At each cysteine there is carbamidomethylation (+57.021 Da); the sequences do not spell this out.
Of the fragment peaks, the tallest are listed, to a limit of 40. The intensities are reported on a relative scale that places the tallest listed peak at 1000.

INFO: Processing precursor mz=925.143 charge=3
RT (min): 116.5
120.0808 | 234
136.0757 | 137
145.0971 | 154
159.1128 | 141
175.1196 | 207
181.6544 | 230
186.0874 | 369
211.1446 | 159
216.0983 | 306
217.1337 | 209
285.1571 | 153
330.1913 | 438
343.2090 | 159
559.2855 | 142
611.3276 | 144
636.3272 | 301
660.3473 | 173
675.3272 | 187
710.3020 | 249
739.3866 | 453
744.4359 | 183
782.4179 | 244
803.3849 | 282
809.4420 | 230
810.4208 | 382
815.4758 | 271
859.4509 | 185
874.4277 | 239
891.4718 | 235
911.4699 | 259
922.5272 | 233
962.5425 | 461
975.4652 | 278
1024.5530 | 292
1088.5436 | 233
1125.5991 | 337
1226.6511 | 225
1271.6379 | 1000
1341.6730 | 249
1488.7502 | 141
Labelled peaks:
m/z 175.1196: y1
m/z 891.4718: y9
m/z 559.2855: y11^2
m/z 1271.6379: y13
m/z 636.3272: y13^2
m/z 874.4277: y9-NH3
m/z 159.1128: a2
m/z 120.0808: Imm-F
Likeliest peptide: SVMDAALLLDATTTVPGPEGEFVAAAAR, 0.60
Probably mixed in: ANVPASLVEYVIM[+15.9949]GQVLTAGAGQM[+15.9949]PAR, charge 3, m/z 925.81; its peaks: b2 186.0874, b3 285.1571, y3 343.2090, y6 675.3272, y8 803.3849, y10 975.4652

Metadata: Sample origin: Mycobacterium tuberculosis H37Rv. Peptides were produced with trypsin as the protease. The peptides were measured on Orbitrap Eclipse.